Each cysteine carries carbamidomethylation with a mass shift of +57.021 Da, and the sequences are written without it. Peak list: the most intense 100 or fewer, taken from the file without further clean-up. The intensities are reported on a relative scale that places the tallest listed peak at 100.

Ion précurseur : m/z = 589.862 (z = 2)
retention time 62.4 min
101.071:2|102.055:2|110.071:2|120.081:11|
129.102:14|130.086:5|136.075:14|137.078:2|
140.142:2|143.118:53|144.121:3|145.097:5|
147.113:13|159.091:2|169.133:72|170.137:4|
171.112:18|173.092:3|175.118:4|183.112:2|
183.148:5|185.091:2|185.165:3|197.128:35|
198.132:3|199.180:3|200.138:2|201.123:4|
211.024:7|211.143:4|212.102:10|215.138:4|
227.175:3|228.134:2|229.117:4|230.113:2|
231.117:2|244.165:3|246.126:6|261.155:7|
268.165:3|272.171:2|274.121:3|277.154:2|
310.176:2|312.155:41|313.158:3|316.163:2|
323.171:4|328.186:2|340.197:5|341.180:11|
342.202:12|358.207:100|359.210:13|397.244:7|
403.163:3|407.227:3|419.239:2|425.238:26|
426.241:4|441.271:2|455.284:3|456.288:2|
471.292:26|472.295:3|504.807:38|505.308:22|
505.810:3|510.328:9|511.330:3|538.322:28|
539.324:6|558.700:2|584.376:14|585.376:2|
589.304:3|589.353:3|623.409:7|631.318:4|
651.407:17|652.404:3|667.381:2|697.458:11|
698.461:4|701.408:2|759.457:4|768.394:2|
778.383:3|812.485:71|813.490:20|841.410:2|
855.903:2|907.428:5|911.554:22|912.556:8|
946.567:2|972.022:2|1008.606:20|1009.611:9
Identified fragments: y1+ +K 147.11, y2+ +N 261.16, y3+ +P 358.21, y4+ +L 471.29, y5+ +L 584.38, y6+ +L 697.46, y7+ +D 812.49, y8+ +V 911.55, y9+ +P 1008.61, y9++ 504.81, b2+ +AV 171.11, b3+ +P 268.17, y1-H2O+ 129.10, y1-NH3+ 130.09, y3-H2O+ 340.20, y3-NH3+ 341.18, a2+ 143.12, int(VP-CO) 169.13, int(LP-CO) 183.15, int(VP) 197.13, int(LL-CO) 199.18, int(DL-CO) 201.12, int(LP) 211.14, int(PN) 212.10, int(LL) 227.18, int(DL) 229.12, int(PVD) 312.16, int(VDL) 328.19, int(DLL) 342.20, int(PVDL) 425.24, int(VDLL) 441.27, int(DLLL) 455.28, int(PVDLL) 538.32, int(PVDLLL) 651.41, a2+ M+1 144.12, int(VP-CO) M+1 170.14, int(VP) M+1 198.13, int(PVD) M+1 313.16, y3+ M+1 359.21, int(PVDL) M+1 426.24, y4+ M+1 472.30, y9++ M+1 505.31, y9++ M+2 505.81, int(PVDLL) M+1 539.32, y5+ M+1 585.38, y6+ M+1 698.46, y7+ M+1 813.49, y8+ M+1 912.56, y9+ M+1 1009.61
Suggested sequence: AVPVDLLLPNK
How sure: 99%
Modifications: none
Molecular formula: C55H95N13O15
Bonds covered: 9 of 10
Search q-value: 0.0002
Protein: Alpha-aminoadipic semialdehyde synthase, mitochondrial-like (LOC116286530, A0A6P8GZJ6)
Measured neutral mass: 1177.709 Da

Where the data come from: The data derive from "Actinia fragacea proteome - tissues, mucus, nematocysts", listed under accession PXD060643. Material from Actinia fragacea was analysed. Sample details: material: nematocysts; extract: SDT buffer protein extract, trypsin digest. enzyme=trypsin. Recorded on Q Exactive HF.